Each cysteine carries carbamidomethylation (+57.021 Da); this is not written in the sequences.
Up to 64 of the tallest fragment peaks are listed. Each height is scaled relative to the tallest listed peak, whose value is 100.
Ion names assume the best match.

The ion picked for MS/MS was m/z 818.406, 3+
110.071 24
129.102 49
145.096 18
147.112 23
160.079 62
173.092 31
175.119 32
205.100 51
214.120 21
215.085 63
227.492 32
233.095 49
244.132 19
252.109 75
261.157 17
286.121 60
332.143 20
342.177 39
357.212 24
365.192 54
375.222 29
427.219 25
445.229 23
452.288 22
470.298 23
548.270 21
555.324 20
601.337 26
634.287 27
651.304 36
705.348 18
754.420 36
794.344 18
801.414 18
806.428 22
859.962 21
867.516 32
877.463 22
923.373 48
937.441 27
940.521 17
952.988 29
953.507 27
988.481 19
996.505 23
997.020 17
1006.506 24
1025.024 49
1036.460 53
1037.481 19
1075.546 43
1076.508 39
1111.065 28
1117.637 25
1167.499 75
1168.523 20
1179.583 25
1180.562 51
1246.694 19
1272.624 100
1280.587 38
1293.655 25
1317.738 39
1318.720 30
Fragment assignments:
* 110.071 = imm H
* 129.102 = y1-H2O
* 147.112 = y1
* 205.100 = a2
* 215.085 = b2-H2O
* 233.095 = b2
* 286.121 = b3-H2O
* 555.324 = y5
* 754.420 = y7
* 859.962 = y16 2+
* 867.516 = y8
* 952.988 = y18 2+
* 996.505 = y19 2+
* 1025.024 = y20 2+
* 1075.546 = y21 2+
* 1111.065 = y22 2+
* 1117.637 = y10
* 1246.694 = y11
* 1317.738 = y12
Plausible peptides: {"MTATGSGENSTVAEHLIAQHSAIK": 0.99}
Chemical formula: C102H169N31O37S; Calculated monoisotopic mass: 2452.2016 Da; Cleavages seen: 13 of 23; Protein's organism: Bos taurus; Observed mass: 2452.196 Da

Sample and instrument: Sample species: Bos taurus. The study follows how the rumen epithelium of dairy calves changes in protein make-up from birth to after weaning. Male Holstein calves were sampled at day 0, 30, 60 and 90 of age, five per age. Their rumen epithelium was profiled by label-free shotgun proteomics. Recorded for this sample: strain: Holstein; material: rumen epithelium. Protein cleavage by trypsin. Run on Q Exactive HF, fragmented with HCD.